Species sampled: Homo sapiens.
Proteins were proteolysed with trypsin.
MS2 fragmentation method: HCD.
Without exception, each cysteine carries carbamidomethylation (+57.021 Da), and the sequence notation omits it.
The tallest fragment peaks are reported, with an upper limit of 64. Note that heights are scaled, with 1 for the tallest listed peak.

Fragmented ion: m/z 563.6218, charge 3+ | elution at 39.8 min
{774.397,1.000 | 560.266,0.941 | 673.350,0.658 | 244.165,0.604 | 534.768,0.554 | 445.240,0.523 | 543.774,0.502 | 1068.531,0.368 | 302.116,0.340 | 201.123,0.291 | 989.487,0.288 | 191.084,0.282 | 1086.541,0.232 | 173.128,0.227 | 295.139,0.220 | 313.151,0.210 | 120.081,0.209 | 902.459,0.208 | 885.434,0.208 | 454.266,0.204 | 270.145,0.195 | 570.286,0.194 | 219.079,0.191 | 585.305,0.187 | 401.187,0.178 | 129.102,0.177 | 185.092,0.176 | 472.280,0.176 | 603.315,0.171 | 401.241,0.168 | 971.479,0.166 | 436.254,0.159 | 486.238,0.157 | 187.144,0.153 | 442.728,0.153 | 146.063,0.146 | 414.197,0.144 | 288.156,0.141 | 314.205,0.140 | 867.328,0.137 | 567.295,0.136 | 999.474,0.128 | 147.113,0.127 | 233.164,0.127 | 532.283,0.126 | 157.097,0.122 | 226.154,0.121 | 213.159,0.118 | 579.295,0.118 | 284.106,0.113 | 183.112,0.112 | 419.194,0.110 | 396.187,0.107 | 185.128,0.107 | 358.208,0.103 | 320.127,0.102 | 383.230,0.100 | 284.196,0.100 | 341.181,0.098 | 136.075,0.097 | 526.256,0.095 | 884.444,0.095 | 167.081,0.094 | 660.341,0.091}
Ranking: {"MSTVLAPSQTLDSNPK": "confident, 99%"}
Modifications: none
Mass error: -0.9 ppm
Matched intensity: 85%
Bonds covered: 14 of 15
Species: Homo sapiens
Observed mass: 1687.844 Da
Order taken from the database: M1-S2
Fragment ions: 147.113 [y1], 244.165 [y2], 358.208 [y3], 445.240 [y4], 560.266 [y5], 673.350 [y6], 774.397 [y7], 902.459 [y8], 989.487 [y9], 1086.541 [y10], 543.774 [y10^2], 579.295 [y11^2], 219.079 [b2], 320.127 [b3], 419.194 [b4], 532.283 [b5], 603.315 [b6], 129.102 [y1-H2O], 226.154 [y2-H2O], 341.181 [y3-NH3], 884.444 [y8-H2O], 885.434 [y8-NH3], 442.728 [y8-H2O^2], 971.479 [y9-H2O], 486.238 [y9-H2O^2], 1068.531 [y10-H2O], 534.768 [y10-H2O^2], 570.286 [y11-H2O^2], 302.116 [b3-H2O], 401.187 [b4-H2O], 585.305 [b6-H2O], 999.474 [b10-NH3], 191.084 [a2], 157.097 [internal PS-CO], 167.081 [internal PS-H2O], 173.128 [internal TV-CO], 183.112 [internal TV-H2O], 185.092 [internal PS], 185.128 [internal LA], 201.123 [internal TV], 213.159 [internal VL], 270.145 [internal STV-H2O], 284.196 [internal VLA], 288.156 [internal STV], 295.139 [internal PSQ-H2O], 313.151 [internal PSQ], 314.205 [internal TVL], 401.241 [internal STVL], 414.197 [internal PSQT]